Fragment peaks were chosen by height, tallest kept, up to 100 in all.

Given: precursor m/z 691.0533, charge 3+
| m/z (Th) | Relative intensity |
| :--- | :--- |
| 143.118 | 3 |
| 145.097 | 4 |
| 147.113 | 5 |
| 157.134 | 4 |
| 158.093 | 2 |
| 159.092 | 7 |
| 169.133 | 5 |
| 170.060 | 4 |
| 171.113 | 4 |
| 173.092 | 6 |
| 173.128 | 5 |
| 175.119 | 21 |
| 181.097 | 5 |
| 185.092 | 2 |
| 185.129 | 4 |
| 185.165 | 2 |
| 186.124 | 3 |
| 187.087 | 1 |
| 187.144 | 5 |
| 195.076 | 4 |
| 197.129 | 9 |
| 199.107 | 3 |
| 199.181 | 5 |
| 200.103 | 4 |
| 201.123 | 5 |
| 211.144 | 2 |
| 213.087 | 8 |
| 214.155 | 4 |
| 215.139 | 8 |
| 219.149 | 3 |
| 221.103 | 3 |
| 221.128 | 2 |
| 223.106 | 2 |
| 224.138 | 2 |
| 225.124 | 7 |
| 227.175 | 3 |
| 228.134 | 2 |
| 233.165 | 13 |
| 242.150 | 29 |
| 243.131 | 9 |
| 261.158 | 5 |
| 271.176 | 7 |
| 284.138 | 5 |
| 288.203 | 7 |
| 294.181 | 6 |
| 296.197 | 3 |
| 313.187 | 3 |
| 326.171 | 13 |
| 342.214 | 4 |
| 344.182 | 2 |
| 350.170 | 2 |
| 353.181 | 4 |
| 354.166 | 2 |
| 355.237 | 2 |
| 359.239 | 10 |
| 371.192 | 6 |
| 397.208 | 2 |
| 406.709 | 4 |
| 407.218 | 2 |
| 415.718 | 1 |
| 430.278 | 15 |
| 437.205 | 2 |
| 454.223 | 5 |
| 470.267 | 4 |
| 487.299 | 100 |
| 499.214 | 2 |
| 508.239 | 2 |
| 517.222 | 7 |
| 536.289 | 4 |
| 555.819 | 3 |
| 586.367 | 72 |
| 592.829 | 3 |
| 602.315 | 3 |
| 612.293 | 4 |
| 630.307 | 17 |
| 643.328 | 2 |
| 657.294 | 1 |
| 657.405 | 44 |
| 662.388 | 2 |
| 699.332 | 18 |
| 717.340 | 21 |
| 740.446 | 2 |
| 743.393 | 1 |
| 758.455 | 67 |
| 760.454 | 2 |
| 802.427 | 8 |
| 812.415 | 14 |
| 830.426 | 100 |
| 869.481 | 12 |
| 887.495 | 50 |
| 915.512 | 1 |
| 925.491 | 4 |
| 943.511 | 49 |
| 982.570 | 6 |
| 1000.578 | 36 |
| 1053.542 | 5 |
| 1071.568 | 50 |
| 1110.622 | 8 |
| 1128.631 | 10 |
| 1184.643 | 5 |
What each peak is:
- 175.12: y(1)
- 288.20: y(2)
- 359.24: y(3)
- 430.28: y(4)
- 487.30: y(5)
- 586.37: y(6)
- 657.41: y(7)
- 758.46: y(8)
- 887.50: y(9)
- 1000.58: y(10)
- 1128.63: y(11)
- 186.12: b(2)
- 517.22: b(5)
- 630.31: b(6)
- 717.34: b(7)
- 830.43: b(8)
- 415.72: b(8)++
- 943.51: b(9)
- 1071.57: b(10)
- 536.29: b(10)++
- 1184.64: b(11)
- 592.83: b(11)++
- 743.39: b(14)++
- 158.09: y(1)-NH3
- 271.18: y(2)-NH3
- 342.21: y(3)-NH3
- 470.27: y(5)-NH3
- 740.45: y(8)-H2O
- 869.48: y(9)-H2O
- 982.57: y(10)-H2O
- 1110.62: y(11)-H2O
- 555.82: y(11)-H2O++
- 499.21: b(5)-H2O
- 612.29: b(6)-H2O
- 699.33: b(7)-H2O
- 350.17: b(7)-H2O++
- 812.42: b(8)-H2O
- 406.71: b(8)-H2O++
- 925.49: b(9)-H2O
- 602.32: a(6)
- 802.43: a(8)
- 915.51: a(9)
- 143.12: int(AV-CO)
- 145.10: int(TA-CO)
- 157.13: int(AI-CO)
- 171.11: int(AV)
- 173.09: int(TA)
- 173.13: int(IS-CO)
- 185.13: int(AI)
- 199.18: int(II-CO)
- 200.10: int(GAA)
- 201.12: int(IS)
- 214.16: int(IQ-CO)
- 227.18: int(II)
- 228.13: int(AVG)
- 242.15: int(IQ)
- 313.19: int(GAAI)
- 326.17: int(LET-H2O)
- 344.18: int(LET)
- 353.18: int(QLE-H2O)
- 371.19: int(QLE)
Shortlist: {"KGESDISIIQLETAVGAAIR": "almost certain"}
PTMs: none; Molecular formula: C89H155N25O31; Calculated monoisotopic mass: 2070.1321 Da; Error: +2.9 ppm; Share of listed intensity explained: 85%; Cleavages seen: 16 of 19; Neutral mass: 2070.138 Da; Residues whose order the peaks leave open: K1-G2, E3-D5

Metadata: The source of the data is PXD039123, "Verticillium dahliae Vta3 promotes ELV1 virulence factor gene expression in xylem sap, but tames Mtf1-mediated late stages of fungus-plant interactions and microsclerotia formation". The sample was prepared from Verticillium dahliae JR2. Sample conditions: strain: JR2; material: mycelium; medium: potato dextrose medium; time: 5 days growth; extract: GFP-Trap pull-down eluate. Digestion enzyme: trypsin. These spectra were measured on Q Exactive HF. The software merged each recognised isotope cluster into one peak at charge 1.